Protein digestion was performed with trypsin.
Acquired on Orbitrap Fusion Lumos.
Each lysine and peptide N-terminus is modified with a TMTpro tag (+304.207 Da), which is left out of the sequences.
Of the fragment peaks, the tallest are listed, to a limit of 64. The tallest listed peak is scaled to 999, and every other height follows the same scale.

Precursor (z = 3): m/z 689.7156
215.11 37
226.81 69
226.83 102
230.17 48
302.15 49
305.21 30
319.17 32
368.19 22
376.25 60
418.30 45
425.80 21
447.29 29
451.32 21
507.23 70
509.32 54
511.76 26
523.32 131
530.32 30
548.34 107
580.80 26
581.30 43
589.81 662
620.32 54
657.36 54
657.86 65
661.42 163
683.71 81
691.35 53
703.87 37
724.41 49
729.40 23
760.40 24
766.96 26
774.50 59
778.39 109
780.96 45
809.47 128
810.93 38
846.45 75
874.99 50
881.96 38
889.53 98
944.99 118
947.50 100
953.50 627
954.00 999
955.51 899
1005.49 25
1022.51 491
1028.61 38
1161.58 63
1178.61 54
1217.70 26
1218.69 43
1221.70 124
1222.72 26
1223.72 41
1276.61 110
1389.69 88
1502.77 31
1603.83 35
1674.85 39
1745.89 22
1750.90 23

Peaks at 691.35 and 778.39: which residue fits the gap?
The gap comes to 87.04. The residue that fits is serine (S), residue mass 87.03.

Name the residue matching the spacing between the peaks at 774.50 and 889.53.
The gap is 115.03, which matches aspartate (D), residue mass 115.03.

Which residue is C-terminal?
Arginine [R].

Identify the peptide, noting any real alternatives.
1. AATLIDRPFSALGMSGR (very strong, 99%)

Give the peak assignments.
y2-NH3 = 215.11; y3-NH3 = 302.15; cleaved tag = 305.21; y3 = 319.17; b1 = 376.25; b2 = 447.29; y5 = 507.23; y10 2+ = 511.76; b7 2+ = 523.32; b3-H2O = 530.32; b3 = 548.34; y11-H2O 2+ = 580.80; y11-NH3 2+ = 581.30; y11 2+ = 589.81; y6 = 620.32; b4 = 661.42; parent-H2O 3+ = 683.71; y7 = 691.35; y13 2+ = 703.87; b11 2+ = 724.41; y14 2+ = 760.40; b5 = 774.50; y8 = 778.39; b12 2+ = 780.96; b13 2+ = 809.47; y15 2+ = 810.93; y16 2+ = 846.45; b14 2+ = 874.99; b6 = 889.53; y10-NH3 = 1005.49; y10 = 1022.51; b7-NH3 = 1028.61; y11-NH3 = 1161.58; y11 = 1178.61; y12-NH3 = 1276.61; y13-NH3 = 1389.69; y14-NH3 = 1502.77; y15-NH3 = 1603.83; y16-NH3 = 1674.85

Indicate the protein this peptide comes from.
Ferrous iron transport protein B (feoB, Q6MLY6), residues 326 to 342.

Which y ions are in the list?
y3, y5, y6, y7, y8, y10, y11, y13, y14, y15 and y16.

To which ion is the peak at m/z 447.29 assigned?
The signal at m/z 447.29 is annotated b2: the first 2 residues (AA), charge 1+.

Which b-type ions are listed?
b1, b2, b3, b4, b5, b6, b7, b11, b12, b13 and b14.